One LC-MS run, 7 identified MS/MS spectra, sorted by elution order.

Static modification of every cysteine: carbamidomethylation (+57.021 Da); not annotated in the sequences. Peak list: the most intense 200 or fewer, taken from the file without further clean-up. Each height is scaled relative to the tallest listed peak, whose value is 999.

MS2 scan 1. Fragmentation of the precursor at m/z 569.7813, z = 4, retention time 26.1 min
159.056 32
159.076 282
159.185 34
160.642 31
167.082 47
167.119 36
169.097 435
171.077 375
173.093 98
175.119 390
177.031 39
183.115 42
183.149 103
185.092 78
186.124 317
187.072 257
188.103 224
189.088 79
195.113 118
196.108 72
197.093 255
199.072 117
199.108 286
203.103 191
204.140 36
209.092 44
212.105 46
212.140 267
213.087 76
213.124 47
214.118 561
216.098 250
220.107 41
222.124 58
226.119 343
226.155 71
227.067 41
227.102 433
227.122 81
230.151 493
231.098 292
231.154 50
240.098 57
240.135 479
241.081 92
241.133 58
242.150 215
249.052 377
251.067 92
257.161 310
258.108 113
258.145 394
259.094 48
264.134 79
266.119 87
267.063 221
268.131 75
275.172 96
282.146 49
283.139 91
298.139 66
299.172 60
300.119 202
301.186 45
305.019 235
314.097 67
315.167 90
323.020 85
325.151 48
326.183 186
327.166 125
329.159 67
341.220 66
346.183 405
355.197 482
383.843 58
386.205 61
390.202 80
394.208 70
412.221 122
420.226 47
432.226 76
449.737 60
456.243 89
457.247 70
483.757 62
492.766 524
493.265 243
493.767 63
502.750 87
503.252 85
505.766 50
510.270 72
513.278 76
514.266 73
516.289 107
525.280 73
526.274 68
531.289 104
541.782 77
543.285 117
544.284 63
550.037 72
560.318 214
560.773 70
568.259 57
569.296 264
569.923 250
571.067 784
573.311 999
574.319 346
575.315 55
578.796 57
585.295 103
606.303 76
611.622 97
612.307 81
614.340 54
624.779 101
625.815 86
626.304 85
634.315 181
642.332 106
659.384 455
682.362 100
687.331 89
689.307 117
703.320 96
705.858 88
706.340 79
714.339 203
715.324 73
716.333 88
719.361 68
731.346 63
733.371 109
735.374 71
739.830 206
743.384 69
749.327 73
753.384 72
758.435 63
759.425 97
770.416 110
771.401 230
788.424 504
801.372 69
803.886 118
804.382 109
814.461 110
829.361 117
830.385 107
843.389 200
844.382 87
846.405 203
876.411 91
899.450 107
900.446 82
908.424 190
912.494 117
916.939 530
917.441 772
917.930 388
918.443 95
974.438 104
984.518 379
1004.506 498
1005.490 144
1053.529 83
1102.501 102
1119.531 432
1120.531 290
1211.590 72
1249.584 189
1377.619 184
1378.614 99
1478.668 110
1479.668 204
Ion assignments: {"186.12": "a2", "196.11": "b2-H2O", "197.09": "b2-NH3", "214.12": "b2", "257.16": "y2-H2O", "258.15": "y2-NH3", "275.17": "y2", "298.14": "b3-NH3", "315.17": "b3", "326.18": "b6-H2O++", "355.20": "int KPE", "386.21": "b10+++", "456.24": "int TKPE", "502.75": "y8++", "503.25": "y8++ isotope", "505.77": "b9-NH3++", "513.28": "int VREQ", "514.27": "b9++", "543.29": "y4-NH3", "544.28": "y4-NH3 isotope", "560.32": "y4", "578.80": "b10++", "611.62": "y15+++", "624.78": "y10++", "659.38": "y5", "689.31": "y11++", "739.83": "y12++", "770.42": "y6-H2O", "771.40": "y6-NH3", "788.42": "y6", "803.89": "y13++", "804.38": "y13++ isotope", "899.45": "y7-H2O", "900.45": "y7-H2O isotope", "908.42": "y15-NH3++", "916.94": "y15++", "917.44": "y15++ isotope", "1004.51": "y8", "1102.50": "y9-NH3", "1119.53": "y9", "1120.53": "y9 isotope", "1377.62": "y11", "1378.61": "y11 isotope", "1478.67": "y12", "1479.67": "y12 isotope"}
Match: VNTKPEKTEEDSEEVREQK with an M+1 precursor
Estimated confidence: 0.90
Observed mass: 2275.096 Da (M+1 peak); Stretches of unproven order: V1-N2, P5-E6, S12-E13, R16-E17, Q18-K19

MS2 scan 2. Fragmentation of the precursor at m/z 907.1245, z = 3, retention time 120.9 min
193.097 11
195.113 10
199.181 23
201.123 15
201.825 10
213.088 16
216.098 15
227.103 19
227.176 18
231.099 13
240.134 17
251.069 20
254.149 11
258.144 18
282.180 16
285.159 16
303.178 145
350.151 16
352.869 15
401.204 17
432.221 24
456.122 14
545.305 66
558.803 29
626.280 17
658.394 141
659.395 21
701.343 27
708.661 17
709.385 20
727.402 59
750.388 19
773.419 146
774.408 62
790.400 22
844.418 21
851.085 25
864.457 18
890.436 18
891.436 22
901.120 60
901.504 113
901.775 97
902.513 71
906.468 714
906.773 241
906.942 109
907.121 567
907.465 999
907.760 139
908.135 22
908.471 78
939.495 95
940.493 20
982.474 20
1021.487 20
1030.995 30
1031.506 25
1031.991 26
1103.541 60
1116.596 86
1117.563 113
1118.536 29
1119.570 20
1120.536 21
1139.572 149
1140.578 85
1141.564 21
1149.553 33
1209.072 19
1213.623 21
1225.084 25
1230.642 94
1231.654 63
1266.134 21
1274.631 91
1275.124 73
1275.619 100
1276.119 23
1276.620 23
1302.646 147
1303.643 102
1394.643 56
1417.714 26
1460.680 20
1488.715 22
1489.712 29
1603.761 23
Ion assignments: {"199.18": "int LL-CO", "201.12": "int VT", "213.09": "int PD", "216.10": "int SQ", "227.18": "int LL", "231.10": "int TE", "254.15": "b3-H2O", "303.18": "y2", "350.15": "int YW", "401.20": "b4", "432.22": "y3", "545.31": "y4", "558.80": "y9++", "658.39": "y5", "659.40": "y5 isotope", "727.40": "b7", "773.42": "y6", "790.40": "y12++", "890.44": "y14++", "901.12": "precursor-NH3+++", "901.50": "y7", "902.51": "y7 isotope", "939.50": "b9", "940.49": "b9 isotope", "1031.00": "b18++", "1031.51": "b18++ isotope", "1116.60": "y9", "1139.57": "b11", "1140.58": "b11 isotope", "1213.62": "y10-NH3", "1230.64": "y10", "1231.65": "y10 isotope", "1266.13": "y21-NH3++", "1274.63": "y21++", "1275.12": "y21++ isotope", "1275.62": "y21++ 2nd isotope", "1276.12": "y21++ 3rd isotope", "1302.65": "b12", "1303.64": "b12 isotope", "1488.72": "b13", "1489.71": "b13 isotope"}
Match: AVTELGRPDAEYWNSQKDLLEQR with an M+1 precursor
Estimated confidence: 0.90
Observed mass: 2718.352 Da (M+1 peak); Stretches of unproven order: A1-V2, T3-E4, L5-R7, P8-D9, A10-E11, S15-Q16, Q22-R23

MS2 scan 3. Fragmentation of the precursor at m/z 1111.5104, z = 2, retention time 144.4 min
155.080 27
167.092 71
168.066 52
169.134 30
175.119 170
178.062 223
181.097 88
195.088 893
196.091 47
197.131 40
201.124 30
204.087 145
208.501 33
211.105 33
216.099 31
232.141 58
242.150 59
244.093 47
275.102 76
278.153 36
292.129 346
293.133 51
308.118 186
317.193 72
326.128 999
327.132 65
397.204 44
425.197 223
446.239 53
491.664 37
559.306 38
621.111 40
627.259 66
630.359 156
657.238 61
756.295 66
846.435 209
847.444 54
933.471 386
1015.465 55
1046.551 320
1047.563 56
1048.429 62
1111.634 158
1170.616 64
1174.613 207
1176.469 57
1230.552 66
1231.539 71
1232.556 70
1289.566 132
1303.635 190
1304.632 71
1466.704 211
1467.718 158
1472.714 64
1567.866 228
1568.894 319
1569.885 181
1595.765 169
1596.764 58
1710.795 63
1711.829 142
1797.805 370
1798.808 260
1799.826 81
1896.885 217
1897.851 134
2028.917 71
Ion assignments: {"167.09": "a2", "175.12": "y1", "195.09": "b2", "196.09": "b2 isotope", "201.12": "int LS", "242.15": "int QL", "308.12": "b3-H2O", "317.19": "y3", "326.13": "b3", "327.13": "b3 isotope", "397.20": "a4", "425.20": "b4", "446.24": "y4", "627.26": "b6", "630.36": "y6", "756.30": "b7", "846.44": "y8", "847.44": "y8 isotope", "933.47": "y9", "1015.47": "b19-H2O++", "1046.55": "y10", "1174.61": "y11", "1176.47": "b10", "1289.57": "b11", "1303.64": "y12", "1304.63": "y12 isotope", "1466.70": "y13", "1467.72": "y13 isotope", "1595.77": "y14", "1596.76": "y14 isotope", "1710.80": "y15", "1797.81": "y16", "1798.81": "y16 isotope", "1799.83": "y16 2nd isotope", "1896.89": "y17"}
Match: GHMVSDEYEQLSSEALEAAR
Estimated confidence: 0.99
Observed mass: 2221.006 Da; Stretches of unproven order: G1-H2, S13-E14, A15-L16

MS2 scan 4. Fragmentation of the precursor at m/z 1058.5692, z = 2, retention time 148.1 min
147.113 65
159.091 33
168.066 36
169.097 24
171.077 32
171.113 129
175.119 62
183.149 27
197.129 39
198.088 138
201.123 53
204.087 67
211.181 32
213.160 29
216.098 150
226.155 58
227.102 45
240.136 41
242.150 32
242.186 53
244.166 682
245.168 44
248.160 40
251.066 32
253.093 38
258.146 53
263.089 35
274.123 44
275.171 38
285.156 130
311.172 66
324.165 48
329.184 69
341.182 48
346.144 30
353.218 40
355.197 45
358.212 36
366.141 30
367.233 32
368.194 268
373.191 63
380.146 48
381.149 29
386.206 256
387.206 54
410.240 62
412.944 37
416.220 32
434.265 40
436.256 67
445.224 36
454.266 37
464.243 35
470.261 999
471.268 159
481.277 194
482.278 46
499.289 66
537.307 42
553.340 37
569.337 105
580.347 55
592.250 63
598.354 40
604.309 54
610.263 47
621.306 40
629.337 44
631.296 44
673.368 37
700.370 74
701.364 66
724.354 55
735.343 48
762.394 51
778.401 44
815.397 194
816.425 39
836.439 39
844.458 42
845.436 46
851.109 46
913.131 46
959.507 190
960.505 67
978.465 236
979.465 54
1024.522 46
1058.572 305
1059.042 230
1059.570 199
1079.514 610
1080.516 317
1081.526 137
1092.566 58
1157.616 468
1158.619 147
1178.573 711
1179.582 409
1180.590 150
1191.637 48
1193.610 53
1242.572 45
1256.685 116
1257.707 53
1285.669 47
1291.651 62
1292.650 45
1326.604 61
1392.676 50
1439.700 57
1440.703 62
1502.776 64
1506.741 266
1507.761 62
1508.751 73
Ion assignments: {"147.11": "y1", "171.11": "int GI", "197.13": "int VP", "198.09": "int NT-H2O", "201.12": "int VT", "213.16": "int LV", "216.10": "int NT", "226.16": "y2-H2O", "227.10": "int PE", "244.17": "y2", "245.17": "y2 isotope", "285.16": "int GIN", "311.17": "int INT-H2O", "329.18": "int INT", "346.14": "int DMV", "355.20": "y3-H2O", "380.15": "int TYD", "386.21": "int GINT", "387.21": "int GINT isotope", "470.26": "y4", "471.27": "y4 isotope", "569.34": "y5", "700.37": "y6", "815.40": "y7", "978.47": "y8", "979.47": "y8 isotope", "1058.57": "precursor++", "1079.51": "y9", "1080.52": "y9 isotope", "1081.53": "y9 2nd isotope", "1178.57": "y10", "1179.58": "y10 isotope", "1180.59": "y10 2nd isotope", "1291.65": "y11", "1292.65": "y11 isotope", "1506.74": "y13"}
Match: [Acetyl]-LRKGINTLVTYDMVPEPK
Estimated confidence: 0.90
Observed mass: 2115.124 Da; Stretches of unproven order: L1-I5, N6-T7, P15-E16

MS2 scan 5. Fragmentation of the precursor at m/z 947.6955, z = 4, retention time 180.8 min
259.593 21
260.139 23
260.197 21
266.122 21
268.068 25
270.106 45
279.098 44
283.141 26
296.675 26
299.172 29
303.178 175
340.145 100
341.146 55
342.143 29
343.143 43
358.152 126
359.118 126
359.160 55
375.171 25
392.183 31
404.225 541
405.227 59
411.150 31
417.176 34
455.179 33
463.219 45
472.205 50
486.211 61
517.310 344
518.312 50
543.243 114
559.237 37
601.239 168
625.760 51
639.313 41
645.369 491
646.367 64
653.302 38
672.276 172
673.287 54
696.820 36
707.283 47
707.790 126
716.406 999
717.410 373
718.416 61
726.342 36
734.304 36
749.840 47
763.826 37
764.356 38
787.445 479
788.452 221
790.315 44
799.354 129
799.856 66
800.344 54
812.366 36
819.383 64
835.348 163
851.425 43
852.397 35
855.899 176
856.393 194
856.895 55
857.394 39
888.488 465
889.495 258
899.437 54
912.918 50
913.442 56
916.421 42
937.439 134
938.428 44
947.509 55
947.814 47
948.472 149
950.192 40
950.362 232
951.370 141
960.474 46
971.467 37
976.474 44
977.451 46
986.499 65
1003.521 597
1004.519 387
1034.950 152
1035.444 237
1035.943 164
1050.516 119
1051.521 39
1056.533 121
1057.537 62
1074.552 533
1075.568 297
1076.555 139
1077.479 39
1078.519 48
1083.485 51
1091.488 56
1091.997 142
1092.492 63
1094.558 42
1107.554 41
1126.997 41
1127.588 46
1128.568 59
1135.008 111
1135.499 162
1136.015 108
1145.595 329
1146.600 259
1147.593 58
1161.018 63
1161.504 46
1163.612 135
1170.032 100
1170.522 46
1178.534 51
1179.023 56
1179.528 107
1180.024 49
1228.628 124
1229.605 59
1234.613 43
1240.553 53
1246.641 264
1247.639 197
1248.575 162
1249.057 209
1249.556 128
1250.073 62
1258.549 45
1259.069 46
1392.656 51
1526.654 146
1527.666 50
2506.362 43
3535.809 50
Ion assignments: {"279.10": "int YD", "299.17": "int ALN", "303.18": "y2", "340.15": "b3-H2O", "358.15": "b3", "359.12": "int NED", "359.16": "int TAAD", "392.18": "int DYI", "404.23": "y3", "405.23": "y3 isotope", "463.22": "int DYIA", "472.21": "int LNED", "486.21": "b4", "517.31": "y4", "518.31": "y4 isotope", "559.24": "b10-H2O++", "601.24": "b5", "625.76": "b11++", "645.37": "y5", "646.37": "y5 isotope", "672.28": "b6", "707.28": "b12++", "716.41": "y6", "717.41": "y6 isotope", "718.42": "y6 2nd isotope", "763.83": "b13++", "787.45": "y7", "788.45": "y7 isotope", "799.35": "b14++", "799.86": "b14++ isotope", "835.35": "b7", "851.43": "y16-H2O++", "855.90": "b15++", "856.39": "b15++ isotope", "856.90": "b15++ 2nd isotope", "857.39": "b15++ 3rd isotope", "888.49": "y8", "889.50": "y8 isotope", "912.92": "b16++", "950.36": "b8", "951.37": "b8 isotope", "977.45": "b17++", "986.50": "y9-NH3", "1003.52": "y9", "1004.52": "y9 isotope", "1034.95": "b18++", "1035.44": "b18++ isotope", "1035.94": "b18++ 2nd isotope", "1056.53": "y10-H2O", "1057.54": "y10-H2O isotope", "1074.55": "y10", "1091.49": "b19++", "1092.00": "b19++ isotope", "1092.49": "b19++ 2nd isotope", "1127.59": "y11-H2O", "1128.57": "y11-NH3", "1135.01": "b20++", "1145.60": "y11", "1146.60": "y11 isotope", "1178.53": "b21++", "1228.63": "y12-H2O", "1229.61": "y12-NH3", "1246.64": "y12", "1247.64": "y12 isotope", "1526.65": "b13", "1527.67": "b13 isotope"}
Match: GYHQDAYDGKDYIALNEDLSSWTAADTAAQITQR
Estimated confidence: 0.99
Observed mass: 3786.753 Da; Stretches of unproven order: G1-H3, G9-D11, Q33-R34

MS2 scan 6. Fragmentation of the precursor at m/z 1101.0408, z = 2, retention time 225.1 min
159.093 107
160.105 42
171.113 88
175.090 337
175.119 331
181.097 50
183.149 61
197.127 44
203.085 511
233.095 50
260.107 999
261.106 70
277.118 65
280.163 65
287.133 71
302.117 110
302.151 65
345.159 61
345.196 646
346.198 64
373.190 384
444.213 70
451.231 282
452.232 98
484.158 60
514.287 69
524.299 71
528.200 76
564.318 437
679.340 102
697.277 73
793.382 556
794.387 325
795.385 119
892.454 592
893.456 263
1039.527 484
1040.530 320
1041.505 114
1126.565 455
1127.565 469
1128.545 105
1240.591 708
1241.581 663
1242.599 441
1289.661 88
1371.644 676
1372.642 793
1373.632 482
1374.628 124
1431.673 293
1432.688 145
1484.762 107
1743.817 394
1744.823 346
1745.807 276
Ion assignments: {"171.11": "int GI", "175.09": "int AM-CO", "175.12": "y1", "203.09": "int AM", "260.11": "int AMG", "277.12": "int FE", "287.13": "y2-NH3", "373.19": "int AMGI", "451.23": "y3", "452.23": "y3 isotope", "564.32": "y4", "679.34": "y5", "793.38": "y6", "794.39": "y6 isotope", "795.39": "y6 2nd isotope", "892.45": "y7", "893.46": "y7 isotope", "1039.53": "y8", "1040.53": "y8 isotope", "1126.57": "y9", "1127.57": "y9 isotope", "1240.59": "y10", "1371.64": "y11", "1372.64": "y11 isotope", "1743.82": "y15", "1744.82": "y15 isotope"}
Match: [Acetyl]-ISSKAMGIMNSFVNDIFER
Estimated confidence: 0.95
Observed mass: 2200.067 Da; Stretches of unproven order: I1-K4, A5-I8, F17-E18

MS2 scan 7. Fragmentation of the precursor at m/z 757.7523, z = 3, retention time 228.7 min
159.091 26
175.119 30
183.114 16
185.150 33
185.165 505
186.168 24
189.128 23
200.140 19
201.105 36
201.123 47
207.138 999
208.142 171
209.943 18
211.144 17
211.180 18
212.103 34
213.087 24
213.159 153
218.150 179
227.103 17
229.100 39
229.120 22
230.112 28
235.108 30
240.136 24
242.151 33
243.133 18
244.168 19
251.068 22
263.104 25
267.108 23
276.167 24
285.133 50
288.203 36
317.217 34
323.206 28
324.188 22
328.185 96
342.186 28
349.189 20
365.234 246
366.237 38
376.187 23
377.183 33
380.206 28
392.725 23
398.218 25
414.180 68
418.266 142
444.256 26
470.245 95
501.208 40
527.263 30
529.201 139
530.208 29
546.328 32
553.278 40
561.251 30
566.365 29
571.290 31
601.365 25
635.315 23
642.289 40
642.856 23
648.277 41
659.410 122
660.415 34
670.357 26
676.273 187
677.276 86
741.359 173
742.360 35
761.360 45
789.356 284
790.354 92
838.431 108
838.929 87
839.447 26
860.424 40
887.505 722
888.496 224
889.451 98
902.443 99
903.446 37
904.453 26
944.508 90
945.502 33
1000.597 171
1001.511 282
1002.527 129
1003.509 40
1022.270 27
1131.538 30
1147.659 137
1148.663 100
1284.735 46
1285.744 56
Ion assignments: {"200.14": "y2-H2O", "201.12": "y2-NH3", "218.15": "y2", "242.15": "b4++", "317.22": "y3", "328.19": "int VLD", "342.19": "int LPM", "376.19": "int LDF", "398.22": "int HFL", "414.18": "int FEH", "418.27": "y4", "444.26": "y8++", "470.25": "int PMLQ", "527.26": "int EHFL", "546.33": "y5", "561.25": "int FEHF", "571.29": "int PMLQT", "642.86": "y11++", "659.41": "y6", "660.42": "y6 isotope", "670.36": "int PMLQTV", "838.43": "y14++", "838.93": "y14++ isotope", "887.51": "y8", "944.51": "y16++", "1000.60": "y9", "1147.66": "y10", "1148.66": "y10 isotope"}
Match: [Acetyl]-NVKVLDFEHFLPMLQTVAK
Estimated confidence: 0.85
Lower-ranked matches: NVK[Acetyl]VLDFEHFLPMLQTVAK (confidence 0.05)
Positional isomers that this scan does not fully resolve.
Observed mass: 2270.235 Da; Stretches of unproven order: N1-K3, D6-E8, P12-M13, A18-K19

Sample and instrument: The biological source of the sample is Homo sapiens. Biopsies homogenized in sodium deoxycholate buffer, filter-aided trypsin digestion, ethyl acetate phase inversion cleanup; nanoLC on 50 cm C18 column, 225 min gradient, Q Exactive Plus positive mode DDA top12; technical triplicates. The sample: material: colon mucosa biopsy; clinical group: rheumatoid arthritis, gastrointestinal healthy; method: label-free LC-MS/MS, Q Exactive Plus, positive DDA. Fragmentation = HCD.